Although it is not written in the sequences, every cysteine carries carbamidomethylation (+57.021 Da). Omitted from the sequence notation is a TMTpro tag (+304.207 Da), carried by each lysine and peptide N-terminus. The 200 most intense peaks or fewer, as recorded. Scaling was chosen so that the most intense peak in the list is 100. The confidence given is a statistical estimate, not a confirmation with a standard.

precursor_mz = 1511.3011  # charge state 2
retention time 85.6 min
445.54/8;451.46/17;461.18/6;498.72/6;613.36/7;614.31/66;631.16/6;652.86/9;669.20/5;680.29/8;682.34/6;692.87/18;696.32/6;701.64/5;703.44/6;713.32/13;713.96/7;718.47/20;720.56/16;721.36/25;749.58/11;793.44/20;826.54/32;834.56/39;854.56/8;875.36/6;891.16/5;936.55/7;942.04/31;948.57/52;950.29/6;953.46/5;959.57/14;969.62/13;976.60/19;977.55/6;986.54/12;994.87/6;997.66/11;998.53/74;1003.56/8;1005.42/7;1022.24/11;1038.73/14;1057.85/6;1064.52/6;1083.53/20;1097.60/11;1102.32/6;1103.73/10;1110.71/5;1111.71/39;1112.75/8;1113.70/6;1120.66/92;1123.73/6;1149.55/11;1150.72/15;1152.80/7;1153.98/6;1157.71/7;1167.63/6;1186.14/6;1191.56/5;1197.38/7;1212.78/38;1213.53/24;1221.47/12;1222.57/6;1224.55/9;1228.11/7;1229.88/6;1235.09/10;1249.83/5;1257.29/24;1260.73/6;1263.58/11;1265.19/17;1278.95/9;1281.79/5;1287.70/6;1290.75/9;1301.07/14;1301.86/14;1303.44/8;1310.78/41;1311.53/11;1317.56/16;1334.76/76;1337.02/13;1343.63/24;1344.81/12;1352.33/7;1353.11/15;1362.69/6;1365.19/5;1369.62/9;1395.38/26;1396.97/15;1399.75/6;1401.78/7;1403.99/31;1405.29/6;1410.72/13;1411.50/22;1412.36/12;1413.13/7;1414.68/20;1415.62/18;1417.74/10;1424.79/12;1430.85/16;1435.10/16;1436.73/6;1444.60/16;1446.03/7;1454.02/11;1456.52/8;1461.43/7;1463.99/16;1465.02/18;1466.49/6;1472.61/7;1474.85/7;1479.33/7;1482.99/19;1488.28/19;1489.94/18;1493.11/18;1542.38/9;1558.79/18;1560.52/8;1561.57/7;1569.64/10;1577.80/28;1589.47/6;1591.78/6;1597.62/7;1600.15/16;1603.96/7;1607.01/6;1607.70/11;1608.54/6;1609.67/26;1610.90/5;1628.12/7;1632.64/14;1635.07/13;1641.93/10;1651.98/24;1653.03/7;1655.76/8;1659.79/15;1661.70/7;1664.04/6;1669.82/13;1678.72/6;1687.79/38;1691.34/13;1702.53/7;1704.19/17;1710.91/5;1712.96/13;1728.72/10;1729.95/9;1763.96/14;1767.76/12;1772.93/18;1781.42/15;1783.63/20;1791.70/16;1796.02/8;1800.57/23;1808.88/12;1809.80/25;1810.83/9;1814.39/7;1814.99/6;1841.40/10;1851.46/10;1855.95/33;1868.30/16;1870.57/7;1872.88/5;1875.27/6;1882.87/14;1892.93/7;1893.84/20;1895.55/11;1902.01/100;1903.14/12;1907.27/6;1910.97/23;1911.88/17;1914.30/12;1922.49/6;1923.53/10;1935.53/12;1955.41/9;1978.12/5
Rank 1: SVTELNGDTIT[Formyl]NTMTLGDIVYK
Confidence: likely
Other contenders: SVTELNGDT[Formyl]ITNTMTLGDIVYK (unlikely)
The fragments leave the site open.
Organism: Mus musculus
Measured neutral mass: 3020.588 Da
Assignments (first sequence): y1 +K 451.46, y2 +Y 614.31, y3 +V 713.32, y4 +I 826.54, y6 +GD 998.53, y7 +L 1111.71, y8 +T 1212.78, y9 +M 1343.63, y11 +NT 1558.79, y12 +T[Formyl] 1687.79, y14 +TI 1902.01, b4 721.36, b5 +L 834.56, b6 +N 948.57, b7 +G 1005.42, b8 +D 1120.66, b9 +T 1221.47, b10 +I 1334.76, b12 +T[Formyl]N 1577.80, b13 +T 1678.72, b14 +M 1809.80, b15 +T 1910.97, b4-H2O 703.44, b10-NH3 1317.56, b15-H2O 1892.93, b15-NH3 1893.84, y7 isotope 1112.75, b9 isotope 1222.57, y9 isotope 1344.81, b14 isotope 1810.83, y14 isotope 1903.14, b15 isotope 1911.88

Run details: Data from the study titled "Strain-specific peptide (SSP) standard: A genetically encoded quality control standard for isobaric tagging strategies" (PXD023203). The analysed material came from Mus musculus. Sample details: material: liver; mixed channels: liver from 8 mouse strains (129S1/SvImJ, A/J, C57BL/6J, CAST/EiJ, NOD/ShiLtJ, NZO/HlLtJ, PWK/PhJ, WSB/EiJ). Protease used: trypsin. Fragmentation was carried out by CID, with Orbitrap Eclipse as the instrument. The fragment scans are low resolution (about ±0.5 m/z).